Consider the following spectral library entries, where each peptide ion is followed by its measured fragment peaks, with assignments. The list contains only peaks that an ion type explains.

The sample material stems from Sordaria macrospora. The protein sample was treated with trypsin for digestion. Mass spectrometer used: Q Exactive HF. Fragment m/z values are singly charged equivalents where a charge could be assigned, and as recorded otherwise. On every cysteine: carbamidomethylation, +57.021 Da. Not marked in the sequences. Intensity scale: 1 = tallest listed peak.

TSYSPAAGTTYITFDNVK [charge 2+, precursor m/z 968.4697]
(136.076, 0.620) (immonium Y),
(141.103, 0.048) (int PA-CO),
(147.113, 0.036) (y1),
(157.097, 0.038) (int SP-CO),
(161.092, 0.047) (a2),
(169.097, 0.174) (int PA),
(171.077, 0.031) (b2-H2O),
(185.093, 0.092) (int SP),
(189.087, 0.157) (b2),
(223.107, 0.124) (int SY-CO),
(230.078, 0.121) (int DN),
(240.134, 0.160) (int PAA),
(251.104, 0.181) (int SY),
(256.130, 0.096) (int SPA),
(297.156, 0.040) (int PAAG),
(301.149, 0.028) (int AAGT),
(334.140, 0.298) (b3-H2O),
(338.135, 0.041) (int SYS),
(352.151, 0.099) (b3),
(360.227, 0.079) (y3),
(377.147, 0.039) (int FDN),
(398.206, 0.076) (int PAAGT),
(421.172, 0.093) (b4-H2O),
(439.183, 0.123) (b4),
(475.250, 0.127) (y4),
(622.319, 0.153) (y5),
(660.298, 0.040) (b7-H2O),
(723.368, 0.522) (y6),
(749.386, 0.166) (y14 2+),
(836.453, 0.280) (y7),
(999.514, 0.298) (y8),
(1100.563, 0.328) (y9),
(1201.608, 0.163) (y10),
(1240.622, 0.047) (y11-H2O),
(1258.635, 0.719) (y11),
(1312.652, 0.031) (y12-NH3),
(1329.671, 0.472) (y12),
(1400.693, 0.218) (y13),
(1479.743, 0.133) (y14-H2O),
(1497.757, 1.000) (y14),
(1584.800, 0.083) (y15)
How sure: 99%

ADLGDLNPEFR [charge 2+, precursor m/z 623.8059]
(87.056, 0.025) (immonium N),
(102.055, 0.036) (immonium E),
(120.081, 0.127) (immonium F),
(143.118, 0.042) (int LG-CO),
(159.077, 0.099) (a2),
(171.113, 0.080) (int LG),
(175.119, 0.187) (y1),
(187.071, 0.181) (b2),
(201.123, 0.237) (int DL-CO),
(229.118, 0.096) (int DL),
(286.140, 0.306) (int DLG),
(300.156, 0.071) (b3),
(322.188, 0.263) (y2),
(339.165, 0.038) (b4-H2O),
(401.164, 0.025) (int DLGD),
(454.193, 0.039) (b5-H2O),
(472.202, 0.073) (b5),
(531.256, 0.069) (y4-NH3),
(548.283, 0.843) (y4),
(645.302, 0.037) (y5-NH3),
(662.326, 0.538) (y5),
(775.408, 0.537) (y6),
(890.431, 0.310) (y7),
(947.461, 1.000) (y8),
(1060.536, 0.167) (y9)
How sure: 99%

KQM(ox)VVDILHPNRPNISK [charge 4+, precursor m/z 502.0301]
(147.113, 0.085) (y1),
(173.129, 0.034) (int IS-CO),
(201.123, 0.055) (int IS),
(223.156, 0.023) (int LH-CO),
(229.118, 0.035) (int DI),
(234.144, 0.051) (y2),
(240.135, 0.022) (b2-NH3),
(251.150, 0.087) (int LH),
(346.181, 0.034) (int M(ox)VV),
(354.865, 0.080) (y9 3+),
(579.300, 0.057) (int PNRPN),
(620.343, 0.075) (b16 3+),
(644.887, 0.031) (y11 2+),
(692.386, 0.049) (int PNRPNI),
(699.342, 0.099) (b6-H2O),
(717.363, 0.129) (b6),
(751.929, 0.073) (y13 2+),
(801.455, 0.037) (y14 2+),
(830.444, 0.086) (b7),
(925.523, 1.000) (y8),
(943.524, 0.066) (b8),
(1044.571, 0.094) (y9-H2O),
(1062.583, 0.245) (y9),
(1175.665, 0.058) (y10),
(1403.776, 0.158) (y12)
How sure: 99%